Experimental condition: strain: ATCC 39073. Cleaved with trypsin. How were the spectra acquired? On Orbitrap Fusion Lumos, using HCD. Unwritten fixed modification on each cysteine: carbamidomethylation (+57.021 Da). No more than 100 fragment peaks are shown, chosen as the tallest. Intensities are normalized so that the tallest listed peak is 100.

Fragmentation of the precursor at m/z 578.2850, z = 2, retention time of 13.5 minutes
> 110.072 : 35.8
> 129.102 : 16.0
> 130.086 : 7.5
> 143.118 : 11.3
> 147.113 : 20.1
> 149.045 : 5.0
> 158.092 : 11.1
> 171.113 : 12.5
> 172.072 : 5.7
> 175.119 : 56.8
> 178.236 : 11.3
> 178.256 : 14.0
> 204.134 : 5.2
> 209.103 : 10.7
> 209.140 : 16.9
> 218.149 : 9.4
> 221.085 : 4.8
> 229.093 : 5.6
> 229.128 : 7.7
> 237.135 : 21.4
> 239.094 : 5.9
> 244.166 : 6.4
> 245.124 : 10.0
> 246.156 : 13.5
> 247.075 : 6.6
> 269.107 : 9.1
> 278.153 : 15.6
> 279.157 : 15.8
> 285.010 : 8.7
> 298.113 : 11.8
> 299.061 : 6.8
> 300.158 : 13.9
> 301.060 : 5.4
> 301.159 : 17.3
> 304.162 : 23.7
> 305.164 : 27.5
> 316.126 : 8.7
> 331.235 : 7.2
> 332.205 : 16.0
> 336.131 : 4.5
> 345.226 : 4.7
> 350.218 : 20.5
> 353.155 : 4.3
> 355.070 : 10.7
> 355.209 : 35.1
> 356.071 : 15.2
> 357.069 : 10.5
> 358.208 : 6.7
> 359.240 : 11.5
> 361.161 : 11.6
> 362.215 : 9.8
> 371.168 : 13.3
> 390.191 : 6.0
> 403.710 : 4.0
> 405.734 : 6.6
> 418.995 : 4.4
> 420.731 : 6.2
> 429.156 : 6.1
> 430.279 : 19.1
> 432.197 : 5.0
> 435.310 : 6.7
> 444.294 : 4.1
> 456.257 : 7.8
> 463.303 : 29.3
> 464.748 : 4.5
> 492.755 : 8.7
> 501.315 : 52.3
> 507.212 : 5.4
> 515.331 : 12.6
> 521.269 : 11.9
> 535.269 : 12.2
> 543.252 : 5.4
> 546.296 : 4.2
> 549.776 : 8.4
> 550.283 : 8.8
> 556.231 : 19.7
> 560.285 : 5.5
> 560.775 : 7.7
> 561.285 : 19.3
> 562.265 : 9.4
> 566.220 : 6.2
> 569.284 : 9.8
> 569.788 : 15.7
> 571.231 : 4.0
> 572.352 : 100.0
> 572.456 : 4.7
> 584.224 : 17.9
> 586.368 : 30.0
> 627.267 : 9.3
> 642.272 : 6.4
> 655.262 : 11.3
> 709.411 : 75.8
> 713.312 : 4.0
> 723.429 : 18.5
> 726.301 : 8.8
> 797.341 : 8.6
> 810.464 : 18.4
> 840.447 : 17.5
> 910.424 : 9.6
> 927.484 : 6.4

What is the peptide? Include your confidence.
GGGGSMHAAALAR, highly likely, 90%

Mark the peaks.
110.07 → imm. H
158.09 → y1-NH3
172.07 → b3
175.12 → y1
209.10 → int HA
229.09 → b4
229.13 → y2-NH3
246.16 → y2
269.11 → int MH
298.11 → b5-H2O
316.13 → b5
355.21 → y7^2
359.24 → y3
420.73 → y8^2
429.16 → b6-H2O
430.28 → y4
492.76 → y10^2
501.32 → y5
521.27 → y11^2
549.78 → y12^2
550.28 → y12^2 iso1
556.23 → a7
566.22 → b7-H2O
569.28 → precursor-H2O^2
572.35 → y6
584.22 → b7
627.27 → a8
655.26 → b8
709.41 → y7
726.30 → b9
797.34 → b10
840.45 → y8
910.42 → b11
927.48 → y9

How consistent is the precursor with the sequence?
-5.2 ppm, based on a calculated m/z of 578.2880.